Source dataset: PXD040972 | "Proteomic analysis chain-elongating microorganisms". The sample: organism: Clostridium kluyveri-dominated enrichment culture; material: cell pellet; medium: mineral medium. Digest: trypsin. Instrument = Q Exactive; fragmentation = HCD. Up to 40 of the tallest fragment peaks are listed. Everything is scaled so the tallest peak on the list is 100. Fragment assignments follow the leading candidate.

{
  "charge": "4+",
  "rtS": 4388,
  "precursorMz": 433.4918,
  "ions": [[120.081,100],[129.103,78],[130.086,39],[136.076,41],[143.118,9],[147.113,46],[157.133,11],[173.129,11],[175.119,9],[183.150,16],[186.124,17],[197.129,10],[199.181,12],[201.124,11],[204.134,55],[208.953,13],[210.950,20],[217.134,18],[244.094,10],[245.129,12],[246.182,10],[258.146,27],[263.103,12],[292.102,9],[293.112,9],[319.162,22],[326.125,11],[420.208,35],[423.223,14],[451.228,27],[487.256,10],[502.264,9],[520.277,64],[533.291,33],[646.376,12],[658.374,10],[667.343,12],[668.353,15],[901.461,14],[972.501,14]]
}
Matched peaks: 129.103 -> y1-H2O; 130.086 -> y1-NH3; 147.113 -> y1; 186.124 -> y2-H2O; 204.134 -> y2; 258.146 -> y5-H2O^2; 319.162 -> y3; 420.208 -> y4; 451.228 -> b7^2; 533.291 -> y5; 646.376 -> y6; 658.374 -> b5; 901.461 -> b7
Peptide call: RKEMLQDIAILTDGK, confident, 99%
Mods: none
Monoisotopic mass: 1729.9397 Da
Precursor error: -0.9 ppm
Cleavages seen: 8 of 14
Order taken from the database: R1-L5, Q6-D7, I8-A9